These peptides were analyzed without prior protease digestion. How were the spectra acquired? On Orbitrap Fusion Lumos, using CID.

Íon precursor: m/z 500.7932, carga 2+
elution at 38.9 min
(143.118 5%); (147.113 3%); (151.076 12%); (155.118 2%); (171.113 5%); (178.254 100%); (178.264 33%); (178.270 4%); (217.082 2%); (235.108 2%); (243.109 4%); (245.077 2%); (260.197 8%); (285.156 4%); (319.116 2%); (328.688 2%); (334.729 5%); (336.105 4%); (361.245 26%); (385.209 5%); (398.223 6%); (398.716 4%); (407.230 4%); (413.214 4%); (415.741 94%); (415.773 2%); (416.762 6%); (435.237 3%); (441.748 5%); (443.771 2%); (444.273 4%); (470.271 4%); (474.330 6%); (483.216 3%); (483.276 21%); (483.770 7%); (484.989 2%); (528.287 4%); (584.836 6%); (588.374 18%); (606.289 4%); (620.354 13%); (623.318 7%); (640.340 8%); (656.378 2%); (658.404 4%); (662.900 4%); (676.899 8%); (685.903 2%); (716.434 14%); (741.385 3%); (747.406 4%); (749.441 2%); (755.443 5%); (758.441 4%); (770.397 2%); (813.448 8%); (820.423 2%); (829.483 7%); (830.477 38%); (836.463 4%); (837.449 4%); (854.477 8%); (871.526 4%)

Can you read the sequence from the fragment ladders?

With m/z 500.7932 and charge 2+, the precursor has a neutral mass of 999.572 Da.

y series, read from the C-terminus, starting from water plus a proton (19.018):
y1 147.113: +128.095 = K
y2 260.197: +113.084 = L/I
y3 361.245: +101.048 = T
y4 474.330: +113.085 = L/I
y5 588.374: +114.044 = N
y6 716.434: +128.060 = Q
y7 830.477: +114.043 = N
Gap from the last y ion to MH+: 170.10 = a gap that fits A + V, or G + L/I (order open)

b series from the N-terminal end, starting value H+ (1.007):
b2 171.113: +170.106 = a gap that fits A + V, or G + L/I (order open)
b3 285.156: +114.043 = N
b4 413.214: +128.058 = Q
b6 640.340: +227.126 = a gap that fits A + R, or L/I + N, or Q + V (order open)
b7 741.385: +101.045 = T
b8 854.477: +113.092 = L/I
From the last b ion to the whole peptide (MH+, less water): 128.09 = K

These steps get as far as [gap 170.106]NQNLTLK, leaving the gaps open. L = Leu or Ile.

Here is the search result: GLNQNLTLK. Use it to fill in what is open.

170.106 = GL (calculated 170.106)
Total: 999.571 Da calculated, 999.572 Da from the precursor.

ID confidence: very high, 99%
Interpreted peaks: 415.74 y7^2+ | 830.48 y7 | 361.25 y3 | 588.37 y5 | 716.43 y6 | 813.45 y7-NH3 | 640.34 b6 | 260.20 y2 | 854.48 b8 | 623.32 b6-NH3 | 474.33 y4 | 143.12 a2 | 171.11 b2 | 243.11 int. NQ | 837.45 b8-NH3 | 407.23 y7-NH3^2+ | 285.16 b3 | 836.46 b8-H2O | 413.21 b4 | 147.11 y1 | 741.39 b7